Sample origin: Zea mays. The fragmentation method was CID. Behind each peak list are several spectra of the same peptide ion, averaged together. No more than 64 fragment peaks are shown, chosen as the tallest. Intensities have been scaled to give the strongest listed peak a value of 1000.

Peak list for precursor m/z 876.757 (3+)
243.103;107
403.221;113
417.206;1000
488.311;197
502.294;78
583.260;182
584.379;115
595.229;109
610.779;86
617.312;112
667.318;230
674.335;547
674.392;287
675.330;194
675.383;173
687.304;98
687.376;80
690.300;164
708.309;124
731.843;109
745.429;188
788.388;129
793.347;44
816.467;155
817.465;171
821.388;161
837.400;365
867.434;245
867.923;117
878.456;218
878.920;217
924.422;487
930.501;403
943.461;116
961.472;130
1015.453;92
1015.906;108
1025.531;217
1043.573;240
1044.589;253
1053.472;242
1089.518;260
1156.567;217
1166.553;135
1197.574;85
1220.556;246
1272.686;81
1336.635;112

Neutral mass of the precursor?
2627.249 Da, where the mass equals 3 times (m/z − 1.00728).

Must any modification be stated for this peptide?
None.

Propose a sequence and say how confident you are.
1. LPLFLGSMDDMLELESYGDVQQK (99%)

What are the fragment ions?
y3 403.22, y4 502.29, b5 584.38, y5 617.31, y6 674.34, y6 M+1 675.33, y7 837.40, y8 924.42, y9 1053.47, b10 1089.52, y10 1166.55, b11 1220.56

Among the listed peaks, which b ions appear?
b5, b10 and b11.

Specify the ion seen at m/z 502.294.
That's y4 at m/z 502.294, in other words the last 4 residues (VQQK), charge 1+.

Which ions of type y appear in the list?
y3, y4, y5, y6, y7, y8, y9 and y10.